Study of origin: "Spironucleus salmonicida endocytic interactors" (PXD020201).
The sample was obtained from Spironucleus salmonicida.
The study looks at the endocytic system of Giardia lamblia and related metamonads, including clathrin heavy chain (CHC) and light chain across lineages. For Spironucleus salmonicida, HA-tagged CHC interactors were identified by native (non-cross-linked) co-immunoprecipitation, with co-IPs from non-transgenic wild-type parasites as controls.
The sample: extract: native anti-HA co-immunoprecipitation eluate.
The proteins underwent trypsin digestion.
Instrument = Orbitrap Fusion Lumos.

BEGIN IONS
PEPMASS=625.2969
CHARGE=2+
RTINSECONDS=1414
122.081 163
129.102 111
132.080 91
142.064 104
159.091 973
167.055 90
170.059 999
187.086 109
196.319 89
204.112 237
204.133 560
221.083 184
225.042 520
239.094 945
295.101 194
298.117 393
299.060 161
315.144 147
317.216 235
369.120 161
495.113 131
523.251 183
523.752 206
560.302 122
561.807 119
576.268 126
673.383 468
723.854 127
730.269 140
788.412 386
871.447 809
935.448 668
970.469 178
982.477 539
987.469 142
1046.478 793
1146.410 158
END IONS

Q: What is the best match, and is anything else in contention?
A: WQM[Oxidation]DLNELGK
Confidence in the match: 0.99

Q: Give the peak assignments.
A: {"y1-H2O": 129.102, "W immonium": 159.091, "y2": 204.133, "b2-NH3": 298.117, "b2": 315.144, "y3": 317.216, "y9-H2O(2+)": 523.251, "y9-H2O(2+) M+1": 523.752, "y5": 560.302, "y6": 673.383, "y7": 788.412, "y8-CH4SO": 871.447, "y8": 935.448}

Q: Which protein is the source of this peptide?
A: Eukaryotic peptide chain release factor subunit 1 (SS50377_14620, V6LP21), residues 410 to 419.

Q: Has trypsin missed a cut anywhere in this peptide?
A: It has none.